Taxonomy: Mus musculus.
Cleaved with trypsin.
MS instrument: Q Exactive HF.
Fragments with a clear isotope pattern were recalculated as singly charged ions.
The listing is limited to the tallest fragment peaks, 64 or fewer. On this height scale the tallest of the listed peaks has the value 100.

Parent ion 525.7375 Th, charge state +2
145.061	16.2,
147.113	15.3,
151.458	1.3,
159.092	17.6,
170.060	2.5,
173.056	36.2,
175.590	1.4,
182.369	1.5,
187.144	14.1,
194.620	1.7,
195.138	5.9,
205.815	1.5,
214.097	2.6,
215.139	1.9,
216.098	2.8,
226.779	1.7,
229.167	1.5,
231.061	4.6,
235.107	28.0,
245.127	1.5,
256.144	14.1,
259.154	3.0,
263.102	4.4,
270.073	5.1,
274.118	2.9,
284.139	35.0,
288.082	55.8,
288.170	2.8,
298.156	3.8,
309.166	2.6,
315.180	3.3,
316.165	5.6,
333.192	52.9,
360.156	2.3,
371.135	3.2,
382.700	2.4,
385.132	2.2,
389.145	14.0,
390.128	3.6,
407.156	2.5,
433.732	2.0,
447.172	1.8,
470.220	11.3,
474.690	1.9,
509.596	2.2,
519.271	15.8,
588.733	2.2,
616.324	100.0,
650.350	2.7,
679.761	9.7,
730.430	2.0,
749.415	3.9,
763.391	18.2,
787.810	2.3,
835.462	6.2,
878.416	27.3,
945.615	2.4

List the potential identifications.
GDDFPWWK
Reliability: high

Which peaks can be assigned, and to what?
y1 = 147.113 | y2 = 333.192 | y3 = 519.271 | y4 = 616.324 | y5 = 763.391 | y6 = 878.416 | b2 = 173.056 | b3 = 288.082 | y2-H2O = 315.180 | y2-NH3 = 316.165 | b3-H2O = 270.073 | a2 = 145.061 | internal DD = 231.061 | internal DF-CO = 235.107 | internal FP = 245.127 | internal PW-CO = 256.144 | internal DF = 263.102 | internal PW = 284.139 | internal DFP = 360.156 | internal PWW = 470.220 | immonium W = 159.092